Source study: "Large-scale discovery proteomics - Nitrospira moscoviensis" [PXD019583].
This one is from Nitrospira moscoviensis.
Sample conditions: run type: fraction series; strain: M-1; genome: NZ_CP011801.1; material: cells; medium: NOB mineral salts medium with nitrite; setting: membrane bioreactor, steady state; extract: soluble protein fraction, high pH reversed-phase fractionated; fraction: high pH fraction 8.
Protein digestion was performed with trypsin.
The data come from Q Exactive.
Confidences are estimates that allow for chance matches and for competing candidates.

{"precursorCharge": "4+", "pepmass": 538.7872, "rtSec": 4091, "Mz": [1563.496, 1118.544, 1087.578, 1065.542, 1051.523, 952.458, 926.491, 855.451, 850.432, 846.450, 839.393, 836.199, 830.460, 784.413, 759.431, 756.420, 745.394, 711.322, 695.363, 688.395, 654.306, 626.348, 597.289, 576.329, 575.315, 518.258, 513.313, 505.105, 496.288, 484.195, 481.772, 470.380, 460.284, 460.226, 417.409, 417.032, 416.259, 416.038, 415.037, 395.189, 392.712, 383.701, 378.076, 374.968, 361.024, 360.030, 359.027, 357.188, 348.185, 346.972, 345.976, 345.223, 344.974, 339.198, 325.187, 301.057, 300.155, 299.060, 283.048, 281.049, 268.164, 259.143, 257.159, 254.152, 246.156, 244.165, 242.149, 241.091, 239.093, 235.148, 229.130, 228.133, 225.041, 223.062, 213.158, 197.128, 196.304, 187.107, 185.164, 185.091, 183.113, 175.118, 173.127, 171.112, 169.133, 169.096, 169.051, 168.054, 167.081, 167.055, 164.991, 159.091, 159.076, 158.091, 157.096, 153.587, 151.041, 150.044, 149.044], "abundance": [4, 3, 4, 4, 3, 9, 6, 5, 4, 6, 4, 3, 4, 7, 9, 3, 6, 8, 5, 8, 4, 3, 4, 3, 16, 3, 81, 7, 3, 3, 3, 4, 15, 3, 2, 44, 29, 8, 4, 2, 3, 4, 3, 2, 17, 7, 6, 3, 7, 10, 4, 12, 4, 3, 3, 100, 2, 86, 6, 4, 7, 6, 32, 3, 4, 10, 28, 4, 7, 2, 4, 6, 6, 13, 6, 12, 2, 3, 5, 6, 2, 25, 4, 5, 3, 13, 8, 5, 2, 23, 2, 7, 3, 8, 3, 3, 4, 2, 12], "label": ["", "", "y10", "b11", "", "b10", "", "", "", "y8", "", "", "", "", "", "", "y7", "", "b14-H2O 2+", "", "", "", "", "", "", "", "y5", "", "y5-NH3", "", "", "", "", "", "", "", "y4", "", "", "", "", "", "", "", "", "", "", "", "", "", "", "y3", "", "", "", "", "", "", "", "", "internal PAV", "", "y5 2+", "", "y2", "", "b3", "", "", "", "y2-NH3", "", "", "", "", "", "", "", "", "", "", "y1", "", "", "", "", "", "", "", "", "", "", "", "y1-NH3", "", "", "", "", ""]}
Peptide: AAVLNASMGHIQITTMPAVAR
ID confidence: very high
PTMs: none | Elemental formula: C92H158N28O27S2 | Error: -4.4 ppm | Share of listed intensity explained: 29% | Cleavages seen: 10 of 20